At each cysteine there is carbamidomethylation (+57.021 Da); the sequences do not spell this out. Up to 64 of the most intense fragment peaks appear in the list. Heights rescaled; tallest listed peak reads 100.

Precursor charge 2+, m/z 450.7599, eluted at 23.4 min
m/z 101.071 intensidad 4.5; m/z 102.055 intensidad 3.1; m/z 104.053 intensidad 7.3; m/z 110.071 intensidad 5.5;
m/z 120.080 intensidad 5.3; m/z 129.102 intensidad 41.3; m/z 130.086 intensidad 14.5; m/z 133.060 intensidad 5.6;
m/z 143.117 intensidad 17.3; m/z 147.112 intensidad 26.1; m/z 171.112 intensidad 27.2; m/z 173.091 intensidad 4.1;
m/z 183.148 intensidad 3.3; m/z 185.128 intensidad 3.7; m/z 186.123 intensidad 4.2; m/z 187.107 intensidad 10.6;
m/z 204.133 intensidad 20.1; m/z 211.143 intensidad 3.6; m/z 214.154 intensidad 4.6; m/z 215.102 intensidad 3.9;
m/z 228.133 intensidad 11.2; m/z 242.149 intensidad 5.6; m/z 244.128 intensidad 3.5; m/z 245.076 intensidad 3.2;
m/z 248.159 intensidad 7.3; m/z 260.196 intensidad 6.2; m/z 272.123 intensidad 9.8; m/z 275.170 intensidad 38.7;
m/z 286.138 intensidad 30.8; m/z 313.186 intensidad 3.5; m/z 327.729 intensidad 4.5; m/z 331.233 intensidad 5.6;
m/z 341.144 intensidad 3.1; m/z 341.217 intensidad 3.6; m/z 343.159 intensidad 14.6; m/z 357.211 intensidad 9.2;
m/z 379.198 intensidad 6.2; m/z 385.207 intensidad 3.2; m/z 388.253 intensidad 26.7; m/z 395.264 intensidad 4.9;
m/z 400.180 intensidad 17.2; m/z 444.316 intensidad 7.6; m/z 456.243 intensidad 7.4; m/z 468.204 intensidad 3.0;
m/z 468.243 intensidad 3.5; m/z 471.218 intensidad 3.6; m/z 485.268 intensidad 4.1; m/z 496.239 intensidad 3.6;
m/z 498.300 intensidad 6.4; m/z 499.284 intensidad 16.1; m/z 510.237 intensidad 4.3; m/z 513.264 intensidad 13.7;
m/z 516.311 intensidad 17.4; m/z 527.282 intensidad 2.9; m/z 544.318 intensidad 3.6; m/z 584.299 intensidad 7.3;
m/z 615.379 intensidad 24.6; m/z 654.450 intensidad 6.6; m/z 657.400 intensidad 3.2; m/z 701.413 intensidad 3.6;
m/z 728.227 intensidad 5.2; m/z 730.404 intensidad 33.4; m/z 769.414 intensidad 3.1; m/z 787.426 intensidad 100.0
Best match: LGDVQIAGK (99%)
PTMs: none; Calculated monoisotopic mass: 899.5076 Da; Mass error: -2.6 ppm; Backbone bonds with an ion: 8 of 8; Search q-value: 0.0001; Protein match: beta-N-acetylhexosaminidase (LOC116300351, A0A6P8IF06); Protein positions: 270-278
Assigned peaks: 101.071 (imm. Q), 129.102 (y1-H2O), 130.086 (y1-NH3), 143.117 (a2), 147.112 (y1), 171.112 (b2), 185.128 (int(IA)), 186.123 (y2-H2O), 187.107 (y2-NH3), 204.133 (y2), 214.154 (int(QI-CO)), 215.102 (int(DV)), 228.133 (int(VQ)), 242.149 (int(QI)), 272.123 (int(GDV)), 275.170 (y3), 286.138 (b3), 313.186 (int(QIA)), 341.217 (int(VQI)), 343.159 (int(DVQ)), 357.211 (a4), 385.207 (b4), 388.253 (y4), 400.180 (int(GDVQ)), 456.243 (int(DVQI)), 485.268 (a5), 496.239 (b5-NH3), 499.284 (y5-NH3), 513.264 (b5), 516.311 (y5), 615.379 (y6), 730.404 (y7), 769.414 (y8-H2O), 787.426 (y8)

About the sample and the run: This one is from Actinia fragacea. Protein cleavage by trypsin. For these measurements the instrument was Q Exactive HF and fragmentation was done by HCD.